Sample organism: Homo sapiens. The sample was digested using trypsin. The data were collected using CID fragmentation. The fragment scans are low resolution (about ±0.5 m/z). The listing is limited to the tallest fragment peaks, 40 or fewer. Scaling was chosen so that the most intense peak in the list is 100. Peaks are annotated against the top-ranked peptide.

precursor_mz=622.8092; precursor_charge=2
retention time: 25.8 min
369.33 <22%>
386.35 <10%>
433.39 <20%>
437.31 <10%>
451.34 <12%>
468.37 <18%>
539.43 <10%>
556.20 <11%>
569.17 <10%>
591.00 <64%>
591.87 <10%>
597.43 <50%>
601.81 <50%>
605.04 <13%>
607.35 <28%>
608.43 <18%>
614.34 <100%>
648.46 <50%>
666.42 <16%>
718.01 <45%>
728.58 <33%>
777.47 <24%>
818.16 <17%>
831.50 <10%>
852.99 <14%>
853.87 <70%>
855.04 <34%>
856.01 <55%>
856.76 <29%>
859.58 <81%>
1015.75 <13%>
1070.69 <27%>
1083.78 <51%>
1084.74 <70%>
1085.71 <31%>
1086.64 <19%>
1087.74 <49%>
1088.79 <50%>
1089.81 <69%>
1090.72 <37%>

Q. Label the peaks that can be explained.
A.
m/z 386.35: y3+ +PNR
m/z 648.46: y5+ +MM
m/z 777.47: y6+ +E
m/z 468.37: b1+ +(+304.21)-Y
m/z 597.43: b2+ +E
m/z 728.58: b3+ +M
m/z 859.58: b4+ +M
m/z 1070.69: b6+ +PN
m/z 369.33: y3-NH3+

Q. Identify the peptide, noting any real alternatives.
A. (+304.21)-YEMMPNR
Confidence: 99%